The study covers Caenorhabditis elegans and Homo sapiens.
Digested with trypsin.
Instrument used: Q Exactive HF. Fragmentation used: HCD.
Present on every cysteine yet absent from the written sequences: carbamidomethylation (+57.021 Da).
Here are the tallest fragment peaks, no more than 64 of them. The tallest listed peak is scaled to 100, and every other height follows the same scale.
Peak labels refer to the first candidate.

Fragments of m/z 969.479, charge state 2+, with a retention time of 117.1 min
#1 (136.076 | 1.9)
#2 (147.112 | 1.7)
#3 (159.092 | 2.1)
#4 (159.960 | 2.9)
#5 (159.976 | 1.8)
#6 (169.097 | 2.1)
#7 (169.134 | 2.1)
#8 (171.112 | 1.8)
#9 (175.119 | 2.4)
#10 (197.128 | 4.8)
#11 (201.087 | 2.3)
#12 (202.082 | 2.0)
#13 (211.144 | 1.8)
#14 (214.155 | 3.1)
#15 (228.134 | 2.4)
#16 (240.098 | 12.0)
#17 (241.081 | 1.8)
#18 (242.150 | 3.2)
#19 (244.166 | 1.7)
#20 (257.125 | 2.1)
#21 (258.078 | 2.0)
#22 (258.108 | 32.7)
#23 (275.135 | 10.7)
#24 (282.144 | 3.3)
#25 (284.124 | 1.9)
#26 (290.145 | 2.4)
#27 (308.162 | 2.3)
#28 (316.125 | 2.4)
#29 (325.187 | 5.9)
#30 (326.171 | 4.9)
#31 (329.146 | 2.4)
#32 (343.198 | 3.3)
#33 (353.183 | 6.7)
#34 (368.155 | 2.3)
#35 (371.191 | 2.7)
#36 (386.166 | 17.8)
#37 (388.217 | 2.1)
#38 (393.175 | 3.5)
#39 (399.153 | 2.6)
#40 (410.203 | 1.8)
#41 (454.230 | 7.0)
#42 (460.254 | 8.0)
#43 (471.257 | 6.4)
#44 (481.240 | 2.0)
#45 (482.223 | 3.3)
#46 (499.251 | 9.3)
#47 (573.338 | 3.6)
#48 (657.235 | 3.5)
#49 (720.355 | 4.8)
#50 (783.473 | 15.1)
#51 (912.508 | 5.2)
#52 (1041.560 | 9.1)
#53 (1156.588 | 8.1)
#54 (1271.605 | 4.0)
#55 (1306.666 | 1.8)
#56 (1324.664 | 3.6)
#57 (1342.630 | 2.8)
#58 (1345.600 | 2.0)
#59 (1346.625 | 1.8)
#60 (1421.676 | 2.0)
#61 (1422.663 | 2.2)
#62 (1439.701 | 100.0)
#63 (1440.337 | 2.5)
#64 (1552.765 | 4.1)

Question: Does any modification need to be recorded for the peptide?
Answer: No, none.

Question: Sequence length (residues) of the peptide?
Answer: Length: 18 residues.

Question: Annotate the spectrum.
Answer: 1439.70 y13, 258.11 b3, 386.17 b4, 783.47 y7, 240.10 b3-H2O, 499.25 b5, 1041.56 y9, 1156.59 y10, 460.25 y4, 353.18 internal EQI-H2O, 471.26 a5, 912.51 y8, 720.36 y13++, 1271.61 y11, 573.34 y5, 657.24 internal PADDEE, 482.22 b5-NH3, 242.15 internal QI, 214.16 internal QI-CO, 371.19 internal EQI, 399.15 internal PADD, 329.15 internal AEQ, 290.15 y2, 201.09 internal AE, 368.16 b4-H2O, 1422.66 y13-NH3, 169.10 internal PA, 481.24 b5-H2O, 1421.68 y13-H2O, 284.12 internal PAD, 211.14 internal IP, 171.11 internal IG

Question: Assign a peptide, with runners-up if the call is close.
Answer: GAEQIPADDEEPIIGIRD
Estimated probability: 99%

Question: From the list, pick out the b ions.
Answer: b3, b4 and b5.

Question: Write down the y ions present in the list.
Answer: y2, y4, y5, y7, y8, y9, y10, y11 and y13.

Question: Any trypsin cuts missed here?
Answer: Yes, 1: after R17.

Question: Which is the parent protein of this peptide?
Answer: Systemic RNA interference defective protein 5 (sid-5, Q19443, Caenorhabditis elegans), residues 50 to 67.